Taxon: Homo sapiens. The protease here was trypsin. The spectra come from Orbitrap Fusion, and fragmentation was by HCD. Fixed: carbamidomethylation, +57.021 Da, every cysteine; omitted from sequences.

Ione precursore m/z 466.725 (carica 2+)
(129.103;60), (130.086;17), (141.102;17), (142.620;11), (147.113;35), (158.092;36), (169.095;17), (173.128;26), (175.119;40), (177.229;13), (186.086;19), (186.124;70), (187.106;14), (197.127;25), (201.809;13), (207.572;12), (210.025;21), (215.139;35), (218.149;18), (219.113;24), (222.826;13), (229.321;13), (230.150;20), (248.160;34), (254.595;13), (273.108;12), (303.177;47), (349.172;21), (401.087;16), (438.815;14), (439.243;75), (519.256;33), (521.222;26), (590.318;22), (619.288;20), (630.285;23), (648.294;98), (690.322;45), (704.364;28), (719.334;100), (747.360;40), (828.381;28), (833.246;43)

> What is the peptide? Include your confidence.
NAVETDQR, probability 99%

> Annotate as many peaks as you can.
- y1, 175.119
- y2, 303.177
- y4, 519.256
- y5, 648.294
- y6, 747.360
- b2, 186.086
- a2, 158.092

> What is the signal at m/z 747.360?
For m/z 747.360, the assignment is y6: the last 6 residues (VETDQR), charge 1+.

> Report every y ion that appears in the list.
y1, y2, y4, y5 and y6.

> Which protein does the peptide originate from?
Germinal-center associated nuclear protein (MCM3AP, O60318), residues 1195 to 1202.